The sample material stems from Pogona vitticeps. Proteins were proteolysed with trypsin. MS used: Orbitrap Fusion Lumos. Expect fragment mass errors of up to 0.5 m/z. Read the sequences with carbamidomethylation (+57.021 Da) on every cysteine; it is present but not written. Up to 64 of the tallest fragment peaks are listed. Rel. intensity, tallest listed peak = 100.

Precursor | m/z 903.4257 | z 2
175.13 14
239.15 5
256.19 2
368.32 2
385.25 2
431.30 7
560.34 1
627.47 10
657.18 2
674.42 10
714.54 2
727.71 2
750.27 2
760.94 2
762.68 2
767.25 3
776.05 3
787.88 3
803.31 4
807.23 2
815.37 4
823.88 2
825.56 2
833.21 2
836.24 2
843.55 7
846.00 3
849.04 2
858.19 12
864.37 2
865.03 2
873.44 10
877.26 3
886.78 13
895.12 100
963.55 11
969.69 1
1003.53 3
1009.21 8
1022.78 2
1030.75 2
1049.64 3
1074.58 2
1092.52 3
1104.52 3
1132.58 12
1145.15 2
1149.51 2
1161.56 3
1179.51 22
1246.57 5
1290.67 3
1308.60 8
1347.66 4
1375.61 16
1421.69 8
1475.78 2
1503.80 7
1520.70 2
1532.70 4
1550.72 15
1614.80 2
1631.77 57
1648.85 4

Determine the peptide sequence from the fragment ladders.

The precursor appears at m/z 903.4257 with charge 2+; its neutral mass is 1804.837 Da.

The y ladder begins at 19.018 (water plus a proton) and is read from the C-terminus:
y1 175.13: +156.11 = R
y3 431.30: +256.17 = maybe K/Q + K/Q
y4 560.34: +129.04 = E
y5 674.42: +114.08 = N
y6 803.31: +128.89 = E
y7 963.55: +160.24 = C(+57.02)
y8 1092.52: +128.97 = E
y9 1179.51: +86.99 = S
y10 1308.60: +129.09 = E
y11 1421.69: +113.09 = L/I
y12 1550.72: +129.03 = E
Subtracting the last y ion from MH+: 255.12 = a gap that may be R + V (this step gives no order)

Take a proton (1.007) as the start and read the b series from the N-terminus:
b2 256.19: +255.18 = a gap that may be R + V (this step gives no order)
b3 385.25: +129.06 = E
b5 627.47: +242.22 = a gap that may be E + L/I, or K/Q + N (this step gives no order)
b7 843.55: +216.08 = a gap that may be D + T, or E + S (this step gives no order)
b8 1003.53: +159.98 = C(+57.02)
b9 1132.58: +129.05 = E
b10 1246.57: +113.99 = N
b11 1375.61: +129.04 = E
b12 1503.80: +128.19 = K/Q
b13 1631.77: +127.97 = K/Q
From: last b ion; to: whole peptide (MH+ - H2O); difference: 156.06 = R

Result: (255.18 Da)ELESECENE(K/Q)(K/Q)R, incomplete where a mass is shown. Each L may be isoleucine.

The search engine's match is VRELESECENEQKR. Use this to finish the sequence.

VR accounts for the 255.18 gap (calc. 255.170).
The whole peptide comes to 1804.837 Da, against 1804.837 measured.

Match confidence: 0.99
Fragment matches:
1631.77,b13
1179.51,y9
1375.61,b11
1550.72,y12
175.13,y1
1132.58,b9
963.55,y7
627.47,b5
674.42,y5
1421.69,y11
1308.60,y10
843.55,b7
1503.80,b12
431.30,y3
239.15,b2-17
1246.57,b10
1532.70,y12-18
1347.66,a11
803.31,y6
1092.52,y8
776.05,y12^2
1161.56,y9-18
1104.52,a9
1003.53,b8
1290.67,y10-18
368.32,b3-17
385.25,b3
256.19,b2
1074.58,y8-18
1614.80,b13-17
560.34,y4